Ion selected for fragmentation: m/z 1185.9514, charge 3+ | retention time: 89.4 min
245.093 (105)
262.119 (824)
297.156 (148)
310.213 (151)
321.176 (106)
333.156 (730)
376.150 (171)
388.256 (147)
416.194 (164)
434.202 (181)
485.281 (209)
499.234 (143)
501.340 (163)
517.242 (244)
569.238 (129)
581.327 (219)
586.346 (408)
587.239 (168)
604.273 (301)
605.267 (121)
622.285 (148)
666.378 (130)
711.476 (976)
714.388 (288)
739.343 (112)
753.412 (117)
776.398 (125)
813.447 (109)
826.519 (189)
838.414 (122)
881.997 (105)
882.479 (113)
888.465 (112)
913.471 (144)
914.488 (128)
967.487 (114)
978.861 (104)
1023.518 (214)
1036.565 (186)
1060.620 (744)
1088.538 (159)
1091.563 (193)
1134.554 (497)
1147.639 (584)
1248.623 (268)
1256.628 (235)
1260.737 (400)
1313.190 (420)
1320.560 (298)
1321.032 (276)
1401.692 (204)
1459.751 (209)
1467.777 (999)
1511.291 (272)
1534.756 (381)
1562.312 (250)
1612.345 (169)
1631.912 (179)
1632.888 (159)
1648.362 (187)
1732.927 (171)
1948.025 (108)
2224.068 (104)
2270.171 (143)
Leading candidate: NFATTSPLVLQDSSFNTTSNGILSPHDPLLQIK [very strong]
Molecular formula: C158H251N41O52
Share of listed intensity explained: 58%
Bond coverage: 18 of 32
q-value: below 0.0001
Source protein: Glutamine and serine-rich protein 1 (Qser1, A0A338P6K9)
Position in protein: 129-161
Organism: Mus musculus
Fragment annotation:
* 245.09 = b2-NH3+
* 262.12 = b2+
* 310.21 = internal-PLV
* 333.16 = b3+
* 388.26 = y3+
* 416.19 = b4-H2O+
* 434.20 = b4+
* 501.34 = y4+
* 517.24 = b5-H2O+
* 604.27 = b6-H2O+
* 605.27 = b6-NH3+
* 622.29 = b6+
* 666.38 = internal-PLVLQD
* 711.48 = y6+
* 826.52 = y7+
* 913.47 = b9-H2O+
* 1060.62 = y9+
* 1091.56 = y20++
* 1147.64 = y10+
* 1256.63 = y23++
* 1260.74 = y11+
* 1313.19 = y24++
* 1467.78 = y27++
* 1511.29 = y28++
* 1612.35 = y30++
* 1631.91 = y15+
* 1732.93 = y16+
* 1948.03 = y18+

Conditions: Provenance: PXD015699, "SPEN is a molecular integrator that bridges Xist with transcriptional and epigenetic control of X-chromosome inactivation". The biological material was derived from Mus musculus. Experimental condition: material: nuclear extract; extract: GFP-trap immunoprecipitate. Peptides were generated by digestion with trypsin. MS2 spectra: HCD, acquired on Q Exactive HF-X.